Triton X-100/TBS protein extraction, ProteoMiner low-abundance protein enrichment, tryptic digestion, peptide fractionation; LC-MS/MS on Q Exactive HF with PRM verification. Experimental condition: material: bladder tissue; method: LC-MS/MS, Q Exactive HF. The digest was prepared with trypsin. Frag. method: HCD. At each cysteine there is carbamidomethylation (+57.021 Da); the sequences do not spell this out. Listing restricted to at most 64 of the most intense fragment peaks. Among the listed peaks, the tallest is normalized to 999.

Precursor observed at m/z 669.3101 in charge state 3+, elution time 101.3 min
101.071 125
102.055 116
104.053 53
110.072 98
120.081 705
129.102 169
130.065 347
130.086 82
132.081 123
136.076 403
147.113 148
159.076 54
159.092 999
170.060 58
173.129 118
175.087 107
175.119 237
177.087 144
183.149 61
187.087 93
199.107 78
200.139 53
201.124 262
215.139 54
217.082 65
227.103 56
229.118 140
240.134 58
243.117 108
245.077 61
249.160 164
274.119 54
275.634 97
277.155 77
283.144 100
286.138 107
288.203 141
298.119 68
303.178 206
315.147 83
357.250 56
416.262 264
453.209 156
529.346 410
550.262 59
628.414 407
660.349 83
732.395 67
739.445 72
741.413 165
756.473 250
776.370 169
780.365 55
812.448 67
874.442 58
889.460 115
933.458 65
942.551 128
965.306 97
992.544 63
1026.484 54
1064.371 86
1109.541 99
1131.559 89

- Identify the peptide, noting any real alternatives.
  #1 MN(deam)SEEEDEVWQVIIGAR | 0.99

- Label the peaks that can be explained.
  101.071 (Q immonium); 102.055 (E immonium); 104.053 (M immonium); 159.092 (W immonium); 175.119 (y1); 303.178 (y3); 416.262 (y4); 529.346 (y5); 628.414 (y6); 739.445 (y7-NH3); 756.473 (y7); 942.551 (y8); 965.306 (b8); 1064.371 (b9)
Probably co-isolated: HSDLPPLNPTSWWADLR (3+, m/z 669.00): 288.203 (y2); 453.209 (b4); 550.262 (b5); 660.349 (y5); 874.442 (b8); 933.458 (y7); 1131.559 (y9)